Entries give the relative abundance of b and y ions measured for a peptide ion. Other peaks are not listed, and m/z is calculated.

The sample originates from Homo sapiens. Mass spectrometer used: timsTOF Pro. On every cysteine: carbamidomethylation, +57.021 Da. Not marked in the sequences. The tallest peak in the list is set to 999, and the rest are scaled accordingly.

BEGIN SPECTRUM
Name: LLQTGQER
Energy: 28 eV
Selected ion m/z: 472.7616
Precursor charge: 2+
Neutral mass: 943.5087
m/z,I(rel),ion
227.1754,362,b2
304.1616,239,y2
355.2340,330,b3
432.2201,116,y3
489.2416,492,y4
590.2892,448,y5
718.3478,999,y6
831.4319,396,y7
END SPECTRUM

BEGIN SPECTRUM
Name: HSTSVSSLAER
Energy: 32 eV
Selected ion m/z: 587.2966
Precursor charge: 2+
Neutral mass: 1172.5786
m/z,I(rel),ion
488.2827,999,y4
512.2463,482,b5
575.3148,482,y5
662.3468,650,y6
761.4152,510,y7
848.4472,615,y8
870.4316,293,b9
949.4949,328,y9
1036.5270,601,y10
END SPECTRUM

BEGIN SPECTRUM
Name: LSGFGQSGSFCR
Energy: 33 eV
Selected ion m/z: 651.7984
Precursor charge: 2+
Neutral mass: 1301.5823
m/z,I(rel),ion
482.2180,627,y3
569.2501,627,y4
626.2715,519,y5
713.3035,821,y6
841.3621,434,y7
898.3836,999,y8
1102.4735,333,y10
END SPECTRUM

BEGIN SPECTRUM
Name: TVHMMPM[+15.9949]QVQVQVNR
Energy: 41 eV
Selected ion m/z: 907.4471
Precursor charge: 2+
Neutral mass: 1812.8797
m/z,I(rel),ion
338.1823,701,b3
469.2228,903,b4
516.2889,903,y4
600.2632,999,b5
743.4159,670,y6
842.4843,872,y7
1214.6310,819,y10
1345.6715,765,y11
1476.7120,553,y12
END SPECTRUM

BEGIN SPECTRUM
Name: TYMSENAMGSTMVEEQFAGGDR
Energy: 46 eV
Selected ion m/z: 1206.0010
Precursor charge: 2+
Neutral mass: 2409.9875
m/z,I(rel),ion
404.1888,250,y4
475.2260,999,y5
622.2944,644,y6
726.2763,628,b6
797.3134,524,b7
879.3955,967,y8
928.3539,387,b8
985.3754,491,b9
1008.4381,483,y9
1107.5065,669,y10
1173.4551,628,b11
1238.5470,709,y11
1426.6267,266,y13
1614.6887,322,y15
END SPECTRUM

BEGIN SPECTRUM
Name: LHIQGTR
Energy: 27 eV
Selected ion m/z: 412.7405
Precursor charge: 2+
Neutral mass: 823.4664
m/z,I(rel),ion
251.1503,347,b2
333.1881,265,y3
364.2343,271,b3
461.2467,794,y4
492.2929,308,b4
574.3307,999,y5
711.3896,189,y6
END SPECTRUM

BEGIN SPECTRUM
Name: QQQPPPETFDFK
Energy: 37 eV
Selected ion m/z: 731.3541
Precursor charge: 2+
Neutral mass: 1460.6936
m/z,I(rel),ion
257.1244,348,b2
294.1812,792,y2
385.1830,843,b3
409.2082,999,y3
556.2766,629,y4
786.3668,725,y6
883.4196,488,y7
980.4724,67,y8
1077.5251,629,y9
1205.5837,207,y10
END SPECTRUM